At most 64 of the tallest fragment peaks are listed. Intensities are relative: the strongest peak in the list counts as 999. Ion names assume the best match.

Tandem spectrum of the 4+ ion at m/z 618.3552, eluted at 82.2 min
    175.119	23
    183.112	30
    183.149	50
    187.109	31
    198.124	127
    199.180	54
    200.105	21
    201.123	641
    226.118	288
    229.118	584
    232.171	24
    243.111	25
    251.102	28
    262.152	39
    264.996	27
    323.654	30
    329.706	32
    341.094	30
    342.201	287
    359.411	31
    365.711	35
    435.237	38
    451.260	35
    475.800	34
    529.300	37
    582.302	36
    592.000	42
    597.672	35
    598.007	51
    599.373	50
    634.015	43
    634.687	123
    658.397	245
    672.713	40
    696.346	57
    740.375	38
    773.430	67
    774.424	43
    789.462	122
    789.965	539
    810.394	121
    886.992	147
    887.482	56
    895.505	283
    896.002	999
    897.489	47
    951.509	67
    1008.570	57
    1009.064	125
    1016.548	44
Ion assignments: 175.12 -> y1, 658.40 -> y6, 329.71 -> y6++, 773.43 -> y7, 789.97 -> y13++, 896.00 -> y15++, 597.67 -> y15+++, 1008.57 -> y17++, 672.71 -> y17+++, 229.12 -> b2, 342.20 -> b3, 435.24 -> y8-NH3++, 1016.55 -> y9-NH3, 886.99 -> y15-H2O++, 887.48 -> y15-NH3++, 951.51 -> y16-NH3++, 201.12 -> a2, 198.12 -> int. PQ-CO, 226.12 -> int. PQ, 598.01 -> y15+++ isotope, 1009.06 -> y17++ isotope
Hits:
  DLLLPQPDLRYLFLN(+0.98)GNKLAR (90%)
Molecular formula: C114H184N30O31; Protein: Leucine-rich alpha-2-glycoprotein (LRG1, P02750); Location: 230-250; Measured neutral mass: 2469.392 Da; Order not shown by the fragments: D1-L2, P5-Q6, P7-D8, L9-L14, G16-A20

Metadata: The sample was sourced from Homo sapiens. Experimental condition: material: urine; method: MStern blot, Q Exactive, 75 min gradient, DDA. Proteins were subjected to digestion with trypsin. Fragmentation was carried out by HCD.